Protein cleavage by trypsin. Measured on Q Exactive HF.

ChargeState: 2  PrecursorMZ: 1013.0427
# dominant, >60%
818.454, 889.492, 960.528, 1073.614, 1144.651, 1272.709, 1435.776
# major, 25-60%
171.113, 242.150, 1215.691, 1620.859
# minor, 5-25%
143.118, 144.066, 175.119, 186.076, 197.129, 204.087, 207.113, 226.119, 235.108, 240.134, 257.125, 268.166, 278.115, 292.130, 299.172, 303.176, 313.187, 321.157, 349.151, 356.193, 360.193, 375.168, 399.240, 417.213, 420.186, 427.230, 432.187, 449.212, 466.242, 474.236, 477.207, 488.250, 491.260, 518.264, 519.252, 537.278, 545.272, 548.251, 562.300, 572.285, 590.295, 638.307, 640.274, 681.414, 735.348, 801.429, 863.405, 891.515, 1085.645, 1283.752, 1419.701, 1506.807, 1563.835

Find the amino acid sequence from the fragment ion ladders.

With a charge of 2+, the precursor at m/z 1013.0427 amounts to 2024.071 Da as a neutral molecule.

y series, read from the C-terminus, starting from water plus a proton (19.018):
y1 175.119: +156.101 = R
y ion 303.176: +128.057 = maybe Q, or A + G; order not shown
y ion 466.242: +163.066 = Y
y ion 537.278: +71.036 = A
y ion 818.454: +281.176 = an unassigned stretch
y ion 889.492: +71.038 = A
y ion 960.528: +71.036 = A
y ion 1073.614: +113.086 = L/I
y ion 1144.651: +71.037 = A
y ion 1215.691: +71.040 = A
y ion 1272.709: +57.018 = G
y ion 1435.776: +163.067 = Y
y ion 1506.807: +71.031 = A
y ion 1563.835: +57.028 = G
y ion 1620.859: +57.024 = G
MH+ minus the last y ion: 404.22 = an unassigned stretch

With a proton (1.007) as the starting point, the b ladder from the N-terminus reads:
b2 171.113: +170.106 = maybe A + V, or G + L/I; order not shown
b3 242.150: +71.037 = A
b ion 519.252: +277.102 = maybe N + Y; order not shown
b ion 590.295: +71.043 = A

Across the two ladders, b 242.150 to the complement of y 1620.859: 163.08 = Y

From these steps alone: (170.106 Da)AYGGAYGAALAA(281.176 Da)AY(128.057 Da)R. Read L as L or I.

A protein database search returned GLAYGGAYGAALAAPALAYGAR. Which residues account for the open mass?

Gap 170.106 -> GL (170.106)
Gap 281.176 -> PAL (281.174)
Gap 128.057 -> GA (128.059)
Whole peptide: calculated 2024.048 Da, measured 2024.071.

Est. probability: 0.99
Fragment matches: 143.12 -> a2; 171.11 -> b2; 175.12 -> y1; 207.11 -> int AY-28; 235.11 -> int AY; 240.13 -> int AAP; 242.15 -> b3; 278.12 -> int YGG; 292.13 -> int AYG; 303.18 -> y3; 313.19 -> int GAAL; 349.15 -> int AYGG; 449.21 -> y4-17; 466.24 -> y4; 491.26 -> a6; 519.25 -> b6; 537.28 -> y5; 562.30 -> a7; 572.29 -> b7-18; 590.30 -> b7; 735.35 -> b8-18; 801.43 -> y8-17; 818.45 -> y8; 863.41 -> b10-18; 889.49 -> y9; 960.53 -> y10; 1073.61 -> y11; 1144.65 -> y12; 1215.69 -> y13; 1272.71 -> y14; 1435.78 -> y15; 1506.81 -> y16; 1563.84 -> y17; 1620.86 -> y18